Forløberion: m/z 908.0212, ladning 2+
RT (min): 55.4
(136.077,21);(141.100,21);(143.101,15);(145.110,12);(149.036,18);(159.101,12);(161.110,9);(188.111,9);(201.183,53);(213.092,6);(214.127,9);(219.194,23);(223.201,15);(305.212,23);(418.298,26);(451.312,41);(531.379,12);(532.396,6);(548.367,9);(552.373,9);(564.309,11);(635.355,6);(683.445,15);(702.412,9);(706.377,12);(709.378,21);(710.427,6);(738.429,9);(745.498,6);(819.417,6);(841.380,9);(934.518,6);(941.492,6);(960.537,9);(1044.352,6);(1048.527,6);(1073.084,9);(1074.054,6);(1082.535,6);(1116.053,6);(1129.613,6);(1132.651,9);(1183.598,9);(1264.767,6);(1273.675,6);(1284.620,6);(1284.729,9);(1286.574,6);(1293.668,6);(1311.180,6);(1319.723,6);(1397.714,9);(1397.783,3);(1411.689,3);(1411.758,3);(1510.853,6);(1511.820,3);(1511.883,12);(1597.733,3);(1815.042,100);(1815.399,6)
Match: [iTRAQ8plex]-LITLEEEMTK[iTRAQ8plex] - 99%
Mods: an iTRAQ 8-plex tag on the N-terminus and an iTRAQ 8-plex tag on K10
Matched intensity: 33%
Bond coverage: 8 of 9
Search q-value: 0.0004
From protein: Protein disulfide-isomerase (P4HB, P07237)
Residues: 317-326
Taxon: Homo sapiens
Precursor neutral mass: 1814.028 Da
Stretches of unproven order: none
Fragment annotation: {"intact tag": 305.212, "b1": 418.298, "y1": 451.312, "b2": 531.379, "y2": 552.373, "b4": 745.498, "y5": 941.492, "b7": 1132.651, "y7": 1183.598, "parent": 1815.042}

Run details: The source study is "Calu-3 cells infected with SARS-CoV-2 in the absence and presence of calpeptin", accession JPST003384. Sample species: Homo sapiens. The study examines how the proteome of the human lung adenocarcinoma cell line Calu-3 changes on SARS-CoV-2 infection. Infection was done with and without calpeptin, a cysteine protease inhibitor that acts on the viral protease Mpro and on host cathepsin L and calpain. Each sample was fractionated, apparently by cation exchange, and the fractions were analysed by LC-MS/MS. Conditions of this sample: strain: Calu-3; material: cells. Peptides were produced with trypsin as the protease. The data come from TripleTOF 5600.